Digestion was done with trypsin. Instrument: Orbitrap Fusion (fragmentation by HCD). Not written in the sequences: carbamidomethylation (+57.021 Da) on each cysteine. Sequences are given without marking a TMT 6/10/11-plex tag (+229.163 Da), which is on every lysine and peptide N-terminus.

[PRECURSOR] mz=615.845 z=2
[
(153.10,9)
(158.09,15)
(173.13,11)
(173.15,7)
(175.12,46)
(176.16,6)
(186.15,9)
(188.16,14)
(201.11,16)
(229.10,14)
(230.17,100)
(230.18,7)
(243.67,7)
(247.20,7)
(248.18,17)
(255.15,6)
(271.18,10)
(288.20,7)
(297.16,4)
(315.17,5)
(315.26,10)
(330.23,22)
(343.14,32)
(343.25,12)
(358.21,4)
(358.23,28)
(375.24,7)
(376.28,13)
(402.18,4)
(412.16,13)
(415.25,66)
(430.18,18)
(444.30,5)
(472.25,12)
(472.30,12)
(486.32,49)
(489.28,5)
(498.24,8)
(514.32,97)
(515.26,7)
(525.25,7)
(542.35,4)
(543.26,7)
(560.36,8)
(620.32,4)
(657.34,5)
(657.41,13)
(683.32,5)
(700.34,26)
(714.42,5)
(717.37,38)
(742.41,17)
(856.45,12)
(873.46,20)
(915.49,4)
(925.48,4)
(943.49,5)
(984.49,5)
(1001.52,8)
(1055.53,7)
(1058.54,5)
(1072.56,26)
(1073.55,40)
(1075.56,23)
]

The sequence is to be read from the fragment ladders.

The precursor appears at m/z 615.845 with charge 2+; its neutral mass is 1229.675 Da.

y series | from C-terminus | start H2O + H+ (19.018):
y1 175.12: +156.10 = R
y2 288.20: +113.08 = L/I
y3 375.24: +87.04 = S
y4 489.28: +114.04 = N
y5 620.32: +131.04 = M
y6 717.37: +97.05 = P
y? 873.46: +156.09 = a gap (could be R, or G + V, in either order)
Subtracting the last y ion from MH+: 357.22 = Q with the terminal +229.16

b-ion series, N-terminus onward, starting at 1.007 (a proton):
b1 358.23: +357.22 = Q with the terminal +229.16
b2 415.25: +57.02 = G
b3 514.32: +99.07 = V
b5 742.41: +228.09 = a gap (could be M + P, or N + N, in either order)
b6 856.45: +114.04 = N
b7 943.49: +87.04 = S
Gap between the last b ion and the whole peptide (MH+, less water): 269.18 = a gap (could be L/I + R, in either order)

Sequence matched: QGVPMNSLR (theoretical mass 1229.675 Da). The mass differences alone cannot distinguish L from I.

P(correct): 0.99
What each peak is: 175.12 -> y1; 288.20 -> y2; 375.24 -> y3; 489.28 -> y4; 620.32 -> y5; 717.37 -> y6; 873.46 -> y8; 358.23 -> b1; 415.25 -> b2; 514.32 -> b3; 742.41 -> b5; 856.45 -> b6; 943.49 -> b7; 158.09 -> y1-NH3; 271.18 -> y2-NH3; 358.21 -> y3-NH3; 472.25 -> y4-NH3; 700.34 -> y6-NH3; 925.48 -> b7-H2O; 330.23 -> a1; 486.32 -> a3; 714.42 -> a5; 915.49 -> a7; 201.11 -> internal PM-CO; 229.10 -> internal PM; 297.16 -> internal NSL-H2O; 315.17 -> internal NSL; 343.14 -> internal PMN; 430.18 -> internal PMNS; 543.26 -> internal PMNSL; 230.17 -> tag ion